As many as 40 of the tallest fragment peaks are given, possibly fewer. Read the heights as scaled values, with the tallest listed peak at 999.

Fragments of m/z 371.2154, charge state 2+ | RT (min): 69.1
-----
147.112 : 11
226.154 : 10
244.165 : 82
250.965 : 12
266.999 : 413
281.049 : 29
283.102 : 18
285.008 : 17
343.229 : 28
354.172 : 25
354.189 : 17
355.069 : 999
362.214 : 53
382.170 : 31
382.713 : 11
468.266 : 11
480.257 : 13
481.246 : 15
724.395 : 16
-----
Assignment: QGNVVPK, probable, 90%
Modified residues: none
Formula: C32H56N10O10
Mass error: -2.5 ppm
Explained intensity: 14%
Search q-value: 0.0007
Measured neutral mass: 740.416 Da
Order taken from the database: Q1-V4
Peaks accounted for: y1 at 147.112; y2-H2O at 226.154; y2 at 244.165; b3-NH3 at 283.102; y3 at 343.229; p-H2O++ at 362.214; b4-NH3 at 382.170; b5-H2O at 480.257; b5-NH3 at 481.246

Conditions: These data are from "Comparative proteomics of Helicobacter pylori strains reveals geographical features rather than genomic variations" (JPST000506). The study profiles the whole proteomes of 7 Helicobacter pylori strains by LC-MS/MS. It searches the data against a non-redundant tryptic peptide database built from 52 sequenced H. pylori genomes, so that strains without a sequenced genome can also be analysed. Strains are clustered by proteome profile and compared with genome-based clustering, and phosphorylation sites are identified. Sample details: organism: Helicobacter pylori. The protease used was trypsin.